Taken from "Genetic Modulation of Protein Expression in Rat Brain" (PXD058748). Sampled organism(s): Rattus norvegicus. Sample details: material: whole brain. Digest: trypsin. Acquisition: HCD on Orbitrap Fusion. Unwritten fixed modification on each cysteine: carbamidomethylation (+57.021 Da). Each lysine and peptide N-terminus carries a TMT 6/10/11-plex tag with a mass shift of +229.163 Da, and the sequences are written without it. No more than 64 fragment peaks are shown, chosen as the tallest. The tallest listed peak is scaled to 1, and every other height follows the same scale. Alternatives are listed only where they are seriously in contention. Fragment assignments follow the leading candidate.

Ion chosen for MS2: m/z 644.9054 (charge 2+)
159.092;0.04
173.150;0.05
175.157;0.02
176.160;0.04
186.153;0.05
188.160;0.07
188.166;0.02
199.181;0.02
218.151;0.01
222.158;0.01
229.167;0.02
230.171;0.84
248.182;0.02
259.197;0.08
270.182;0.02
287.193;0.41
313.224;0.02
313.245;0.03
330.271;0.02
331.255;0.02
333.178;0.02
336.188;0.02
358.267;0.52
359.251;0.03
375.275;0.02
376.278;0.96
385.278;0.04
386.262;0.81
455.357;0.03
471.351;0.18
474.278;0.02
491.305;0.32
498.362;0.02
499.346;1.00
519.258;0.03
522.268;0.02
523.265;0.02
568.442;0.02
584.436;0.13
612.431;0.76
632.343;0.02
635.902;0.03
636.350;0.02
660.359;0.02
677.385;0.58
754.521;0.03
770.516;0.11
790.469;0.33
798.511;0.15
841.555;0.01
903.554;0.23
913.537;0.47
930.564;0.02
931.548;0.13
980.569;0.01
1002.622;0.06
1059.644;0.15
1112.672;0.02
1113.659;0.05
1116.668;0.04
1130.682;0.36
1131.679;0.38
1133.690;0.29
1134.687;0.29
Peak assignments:
  499.346 b3
  376.278 y1
  230.171 tag ion
  386.262 b2
  612.431 b4
  677.385 y3
  358.267 a2
  913.537 b6
  287.193 b1
  790.469 y4
  491.305 y2
  903.554 y5
  471.351 a3
  798.511 b5
  584.436 a4
  770.516 a5
  259.197 a1
  1002.622 y6
  159.092 imm. W
  635.902 parent-H2O(2+)
  359.251 y1-NH3
  474.278 y2-NH3
  660.359 y3-NH3
Peptide: GVLLWDK (99%)
Mods: only the fixed ones | Calculated monoisotopic mass: 1287.7957 Da | Precursor error: +0.5 ppm | Explained intensity: 77% | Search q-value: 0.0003 | Order taken from the database: none